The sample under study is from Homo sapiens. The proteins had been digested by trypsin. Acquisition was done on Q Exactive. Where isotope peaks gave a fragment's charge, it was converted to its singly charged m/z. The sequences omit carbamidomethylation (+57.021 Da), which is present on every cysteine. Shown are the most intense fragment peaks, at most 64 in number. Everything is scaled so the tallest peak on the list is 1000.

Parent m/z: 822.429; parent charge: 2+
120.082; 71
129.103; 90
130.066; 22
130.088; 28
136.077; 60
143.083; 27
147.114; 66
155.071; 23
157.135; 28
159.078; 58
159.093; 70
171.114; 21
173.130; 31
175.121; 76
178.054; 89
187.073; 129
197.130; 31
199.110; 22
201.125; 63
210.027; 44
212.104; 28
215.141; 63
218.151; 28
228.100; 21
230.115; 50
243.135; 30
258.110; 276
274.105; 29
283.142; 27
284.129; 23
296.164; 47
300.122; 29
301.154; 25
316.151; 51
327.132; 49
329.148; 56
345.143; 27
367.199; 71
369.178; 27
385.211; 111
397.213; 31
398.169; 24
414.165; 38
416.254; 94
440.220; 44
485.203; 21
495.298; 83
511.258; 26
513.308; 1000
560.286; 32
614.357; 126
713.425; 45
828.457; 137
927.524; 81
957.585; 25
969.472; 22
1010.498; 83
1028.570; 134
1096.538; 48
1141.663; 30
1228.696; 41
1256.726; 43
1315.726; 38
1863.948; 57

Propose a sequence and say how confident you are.
ADAASSLTVDVTPPTAK (confident)

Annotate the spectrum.
147.11 [y_1], 218.15 [y_2], 416.25 [y_4], 513.31 [y_5], 614.36 [y_6], 713.43 [y_7], 828.46 [y_8], 927.52 [y_9], 1028.57 [y_10], 1141.66 [y_11], 1228.70 [y_12], 1315.73 [y_13], 187.07 [b_2], 258.11 [b_3], 329.15 [b_4], 129.10 [y_1-18], 130.09 [y_1-17], 201.13 [y_2-17], 495.30 [y_5-18], 398.17 [b_5-18], 485.20 [b_6-18], 159.08 [a_2], 230.12 [a_3], 301.15 [a_4], 143.08 [AA internal], 171.11 [TP-28 internal], 197.13 [LT-18 internal], 199.11 [TP internal], 215.14 [LT internal], 296.16 [TPP internal], 316.15 [TVD internal], 345.14 [DAAS internal], 367.20 [PPTA internal], 397.21 [TPPT internal]

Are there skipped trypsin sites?
No, none.